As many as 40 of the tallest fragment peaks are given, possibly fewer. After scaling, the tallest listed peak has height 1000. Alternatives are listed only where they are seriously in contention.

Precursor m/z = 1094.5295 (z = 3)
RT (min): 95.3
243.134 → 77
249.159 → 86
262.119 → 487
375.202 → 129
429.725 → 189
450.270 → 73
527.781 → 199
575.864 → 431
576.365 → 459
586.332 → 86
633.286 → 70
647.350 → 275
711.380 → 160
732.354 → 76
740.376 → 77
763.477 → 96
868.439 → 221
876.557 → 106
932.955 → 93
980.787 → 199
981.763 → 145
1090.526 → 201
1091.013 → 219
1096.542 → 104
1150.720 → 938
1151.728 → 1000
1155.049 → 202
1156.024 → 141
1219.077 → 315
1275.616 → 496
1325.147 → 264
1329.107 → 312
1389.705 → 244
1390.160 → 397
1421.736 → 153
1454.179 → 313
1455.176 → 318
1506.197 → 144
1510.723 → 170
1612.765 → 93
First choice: FNLEEVLQEWEAEQDGAPAAPVPTEEARR (90%)
Modifications: none
Error: +0.9 ppm
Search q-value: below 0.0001
Source protein: REST corepressor 2 (Rcor2, Q8C796)
Residues: 377-405
Protein's organism: Mus musculus
Order not fixed by the main ion series: F1-N2, W10-E11, A12-D15, G16-A17, P18-A20, P21-V22, P23-R29
Identified fragments: [(429.725, "y7²⁺"), (527.781, "y9²⁺"), (647.350, "y12²⁺"), (1421.736, "y14"), (711.380, "y14²⁺"), (932.955, "y18²⁺"), (1090.526, "y20²⁺"), (1155.049, "y21²⁺"), (1219.077, "y22²⁺"), (1275.616, "y23²⁺"), (1325.147, "y24²⁺"), (1454.179, "y26²⁺"), (1510.723, "y27²⁺"), (262.119, "b2"), (375.202, "b3"), (633.286, "b5"), (732.354, "b6")]

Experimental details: Sample from Mus musculus. Recorded for this sample: material: nuclear extract; extract: GFP-trap immunoprecipitate. Cleaved with trypsin. Tandem mass spectra were obtained on Q Exactive HF-X by means of HCD fragmentation.